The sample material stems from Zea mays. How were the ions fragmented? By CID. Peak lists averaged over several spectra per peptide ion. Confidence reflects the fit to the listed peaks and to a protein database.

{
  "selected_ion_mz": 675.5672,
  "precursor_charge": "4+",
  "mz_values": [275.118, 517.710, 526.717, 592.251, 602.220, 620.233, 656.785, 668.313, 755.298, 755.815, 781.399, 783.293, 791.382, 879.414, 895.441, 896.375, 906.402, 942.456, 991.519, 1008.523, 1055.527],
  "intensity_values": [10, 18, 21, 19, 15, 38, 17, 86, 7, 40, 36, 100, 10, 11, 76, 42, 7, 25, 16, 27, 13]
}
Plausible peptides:
* HHESEYLSSLEESYLNLSDATFK (prob. 0.90)
Intensity explained: 81%
Cleavages seen: 9 of 22
Order not fixed by the main ion series: E3-E5, S8-E11, E12-Y14, S18-K23
Fragment annotation:
275.12 → b2
526.72 → b9-H2O++
602.22 → b5-H2O
620.23 → b5
656.79 → b11++
668.31 → y6
755.30 → a6
755.82 → b13-H2O++
781.40 → y7
783.29 → b6
895.44 → y8
896.38 → b7
1008.52 → y9